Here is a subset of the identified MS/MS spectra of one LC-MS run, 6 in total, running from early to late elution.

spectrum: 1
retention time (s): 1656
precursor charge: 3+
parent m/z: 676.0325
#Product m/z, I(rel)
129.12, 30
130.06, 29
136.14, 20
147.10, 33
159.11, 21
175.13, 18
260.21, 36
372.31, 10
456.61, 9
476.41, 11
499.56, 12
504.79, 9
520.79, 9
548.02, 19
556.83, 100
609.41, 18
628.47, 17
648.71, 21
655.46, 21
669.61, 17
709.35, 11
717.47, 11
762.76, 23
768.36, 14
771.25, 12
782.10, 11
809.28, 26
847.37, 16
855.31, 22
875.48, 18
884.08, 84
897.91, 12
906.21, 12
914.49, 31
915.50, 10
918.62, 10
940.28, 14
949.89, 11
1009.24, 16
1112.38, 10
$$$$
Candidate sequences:
* RLIGRTWNDPSVQQDIK - probable
Monoisotopic mass: 2025.0756 Da; Neutral mass: 2025.076 Da
Peak assignments:
147.10,y1
260.21,y2
914.49,y8
499.56,b8²⁺
556.83,b9²⁺
648.71,b11²⁺
762.76,b13²⁺
884.08,b15²⁺
548.02,b9-H2O²⁺
129.12,a1 or y1-H2O
159.11,imm. W
915.50,y8 iso1

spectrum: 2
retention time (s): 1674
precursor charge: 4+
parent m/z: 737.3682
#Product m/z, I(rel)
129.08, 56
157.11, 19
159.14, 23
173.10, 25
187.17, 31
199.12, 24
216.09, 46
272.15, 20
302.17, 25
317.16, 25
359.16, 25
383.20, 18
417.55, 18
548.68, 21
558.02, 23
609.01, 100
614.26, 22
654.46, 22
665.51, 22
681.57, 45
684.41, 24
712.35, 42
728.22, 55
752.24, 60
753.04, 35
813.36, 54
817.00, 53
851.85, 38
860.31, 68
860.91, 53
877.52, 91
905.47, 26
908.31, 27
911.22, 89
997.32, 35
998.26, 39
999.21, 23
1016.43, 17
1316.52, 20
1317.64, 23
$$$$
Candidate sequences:
* SQTPNRQGTGSLSESSIPSISDTSTPRR - probable
Monoisotopic mass: 2945.4439 Da; Neutral mass: 2945.444 Da
Peak assignments:
359.16,y6²⁺
609.01,y11²⁺
665.51,y12²⁺
752.24,y14²⁺
817.00,y15²⁺
860.31,y16²⁺
712.35,y21³⁺
877.52,y25³⁺
911.22,y26³⁺
216.09,b2
317.16,b3
159.14,b3²⁺
684.41,b6
558.02,b11²⁺
614.26,b12²⁺
157.11,y1-H2O
199.12,b2-NH3
905.47,b18-H2O²⁺ or y26-H2O³⁺
908.31,y17-H2O²⁺ or y17-NH3²⁺

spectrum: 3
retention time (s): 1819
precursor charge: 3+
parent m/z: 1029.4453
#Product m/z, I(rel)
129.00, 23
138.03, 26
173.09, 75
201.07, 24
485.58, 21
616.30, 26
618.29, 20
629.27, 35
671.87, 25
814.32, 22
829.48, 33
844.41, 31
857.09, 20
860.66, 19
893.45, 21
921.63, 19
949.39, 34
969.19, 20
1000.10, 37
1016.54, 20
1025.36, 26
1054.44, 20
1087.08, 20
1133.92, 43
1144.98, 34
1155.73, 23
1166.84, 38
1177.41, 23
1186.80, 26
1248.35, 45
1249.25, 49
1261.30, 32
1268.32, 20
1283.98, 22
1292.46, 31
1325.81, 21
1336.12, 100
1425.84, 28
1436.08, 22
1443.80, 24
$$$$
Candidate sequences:
* SISQSSTDSYSSAASYTDSSDDEVSPREK - probable
Monoisotopic mass: 3085.3120 Da; Neutral mass: 3085.314 Da
Peak assignments:
616.30,y5
844.41,y7
1248.35,y11
814.32,y14²⁺
1249.25,y23²⁺
1292.46,y24²⁺
1336.12,y25²⁺
1443.80,y27²⁺
201.07,b2
1186.80,b23²⁺
129.00,y1-H2O
1177.41,b23-H2O²⁺
173.09,a2
893.45,y16²⁺ or b9
1283.98,y24-NH3²⁺ or y24-H2O²⁺

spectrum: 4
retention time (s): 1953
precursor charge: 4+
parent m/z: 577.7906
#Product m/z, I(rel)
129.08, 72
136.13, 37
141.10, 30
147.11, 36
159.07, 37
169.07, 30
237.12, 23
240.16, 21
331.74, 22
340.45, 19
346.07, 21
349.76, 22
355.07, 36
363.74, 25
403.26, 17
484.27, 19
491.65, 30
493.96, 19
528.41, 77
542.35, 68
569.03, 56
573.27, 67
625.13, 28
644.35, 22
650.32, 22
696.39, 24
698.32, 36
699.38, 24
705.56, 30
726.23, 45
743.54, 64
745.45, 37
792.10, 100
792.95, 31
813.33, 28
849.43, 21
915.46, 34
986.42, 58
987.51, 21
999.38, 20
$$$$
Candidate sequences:
* TYRGM[Oxidation]TPGEAEIHFLENAKK - probable
Monoisotopic mass: 2307.1318 Da; Neutral mass: 2307.133 Da
Peak assignments:
147.11,y1
346.07,y3
849.43,y7
986.42,y8
493.96,y8²⁺
650.32,y11²⁺
743.54,y13²⁺
792.10,y14²⁺
528.41,y14³⁺
625.13,b5
726.23,b6
363.74,b6²⁺
129.08,y1-H2O
237.12,a2
403.26,b3-H2O or b7-H2O²⁺
573.27,precursor-H2O⁴⁺
136.13,imm. Y
987.51,y8 iso1

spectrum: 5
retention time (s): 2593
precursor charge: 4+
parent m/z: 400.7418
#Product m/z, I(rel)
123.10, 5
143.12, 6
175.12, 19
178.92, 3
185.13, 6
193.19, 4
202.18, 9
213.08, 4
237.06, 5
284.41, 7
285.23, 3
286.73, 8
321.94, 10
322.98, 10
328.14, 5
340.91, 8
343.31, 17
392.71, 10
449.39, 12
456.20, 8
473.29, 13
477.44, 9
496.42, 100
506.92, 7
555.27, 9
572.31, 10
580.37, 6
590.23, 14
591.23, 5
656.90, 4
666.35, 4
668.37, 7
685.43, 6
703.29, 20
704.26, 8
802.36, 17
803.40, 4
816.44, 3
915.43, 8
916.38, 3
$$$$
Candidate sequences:
* KQASESGKVIVLVNK - probable
Monoisotopic mass: 1598.9356 Da; Neutral mass: 1598.938 Da
Peak assignments:
473.29,y4
237.06,y4²⁺
572.31,y5
286.73,y5²⁺
685.43,y6
392.71,y7²⁺
328.14,b3
816.44,b8
915.43,b9
456.20,y4-NH3
668.37,y6-NH3
449.39,b9-H2O²⁺
555.27,y5-NH3 or b11-H2O²⁺
916.38,b9 iso1

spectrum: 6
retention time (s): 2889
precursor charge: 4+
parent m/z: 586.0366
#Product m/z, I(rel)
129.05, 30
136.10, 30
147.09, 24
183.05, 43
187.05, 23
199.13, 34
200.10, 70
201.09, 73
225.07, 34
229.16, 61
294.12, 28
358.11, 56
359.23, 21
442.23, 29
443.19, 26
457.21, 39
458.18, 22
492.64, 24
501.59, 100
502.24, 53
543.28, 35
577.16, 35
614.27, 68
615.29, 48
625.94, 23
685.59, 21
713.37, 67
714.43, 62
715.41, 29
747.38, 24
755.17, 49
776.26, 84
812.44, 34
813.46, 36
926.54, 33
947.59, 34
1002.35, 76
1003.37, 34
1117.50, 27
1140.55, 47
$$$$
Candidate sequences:
* AQEDEARLLVVDPETDEHFK - probable
Monoisotopic mass: 2340.1234 Da; Neutral mass: 2340.117 Da
Peak assignments:
147.09,y1
294.12,y2
776.26,y6
1002.35,y8
1117.50,y9
200.10,b2
457.21,b8²⁺
129.05,y1-H2O
1003.37,y8 iso1

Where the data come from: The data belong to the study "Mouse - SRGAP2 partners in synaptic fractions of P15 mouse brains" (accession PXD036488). In terms of species, the sample is from Mus musculus. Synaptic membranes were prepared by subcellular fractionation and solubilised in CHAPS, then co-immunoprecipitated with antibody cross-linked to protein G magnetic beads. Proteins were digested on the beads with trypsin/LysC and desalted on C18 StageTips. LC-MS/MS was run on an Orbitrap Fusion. Recorded for this sample: strain: Swiss; material: brain synaptic membrane fraction; time: postnatal day 15; extract: co-immunoprecipitation, on-bead tryptic digest. Digestion protease: trypsin. Instrument: Orbitrap Fusion (fragmentation by HCD). Fragment tolerance: 0.5 m/z.